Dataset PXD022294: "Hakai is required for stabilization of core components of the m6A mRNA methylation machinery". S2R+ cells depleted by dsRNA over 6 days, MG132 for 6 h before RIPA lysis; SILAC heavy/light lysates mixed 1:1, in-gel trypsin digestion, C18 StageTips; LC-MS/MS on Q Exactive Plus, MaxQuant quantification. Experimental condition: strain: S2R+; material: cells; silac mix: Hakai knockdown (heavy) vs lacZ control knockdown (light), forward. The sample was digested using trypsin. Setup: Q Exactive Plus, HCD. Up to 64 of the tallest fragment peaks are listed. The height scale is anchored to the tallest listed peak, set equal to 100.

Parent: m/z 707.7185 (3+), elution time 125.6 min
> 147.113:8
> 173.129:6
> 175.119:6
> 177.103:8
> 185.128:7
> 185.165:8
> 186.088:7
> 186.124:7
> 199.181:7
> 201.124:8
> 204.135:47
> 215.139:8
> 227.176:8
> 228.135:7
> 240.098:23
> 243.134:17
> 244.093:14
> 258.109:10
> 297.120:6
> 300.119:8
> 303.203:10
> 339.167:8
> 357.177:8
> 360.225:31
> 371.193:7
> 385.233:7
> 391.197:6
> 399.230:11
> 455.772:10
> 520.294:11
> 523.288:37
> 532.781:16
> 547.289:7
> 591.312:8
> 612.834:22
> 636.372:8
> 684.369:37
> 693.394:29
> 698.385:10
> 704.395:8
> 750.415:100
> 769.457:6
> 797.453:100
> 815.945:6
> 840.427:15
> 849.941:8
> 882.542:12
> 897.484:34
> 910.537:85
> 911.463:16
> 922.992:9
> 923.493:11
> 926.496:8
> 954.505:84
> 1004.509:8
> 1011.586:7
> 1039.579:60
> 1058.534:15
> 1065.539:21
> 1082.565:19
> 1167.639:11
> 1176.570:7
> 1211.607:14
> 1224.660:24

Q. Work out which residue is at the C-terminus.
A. The residue is lysine (K).

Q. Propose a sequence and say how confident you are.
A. VIRGEELLEQGFGGIYGVGK
Reliability: very high, 99%

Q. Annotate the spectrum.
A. 797.45: b(7), 750.42: y(8), 910.54: b(8), 954.51: y(10), 1039.58: b(9), 204.14: y(2), 523.29: y(5), 684.37: b(6), 897.48: y(9), 360.23: y(4), 693.39: y(7), 1224.66: b(11), 240.10: internal EQ-H2O, 612.83: b(11)²⁺, 1065.54: y(11)-NH3, 1082.57: y(11), 243.13: internal EL, 1211.61: y(12), 882.54: a(8), 399.23: b(7)²⁺, 520.29: b(9)²⁺, 1167.64: b(10), 258.11: internal EQ, 455.77: b(8)²⁺, 303.20: y(3), 215.14: internal EL-CO, 227.18: internal LL, 636.37: y(6), 185.17: a(2), 147.11: y(1), 199.18: internal LL-CO, 186.09: internal QG, 228.14: internal GGI, 186.12: y(2)-H2O, 1011.59: a(9), 371.19: internal LEQ, 769.46: a(7)
Probable second peptide in the scan: LDQDLDKYM(+15.99)YLISLSER, 3+, precursor 706.69. Ions: 175.12: y(1), 357.18: b(3), 391.20: y(3), 591.31: y(5), 704.40: y(6)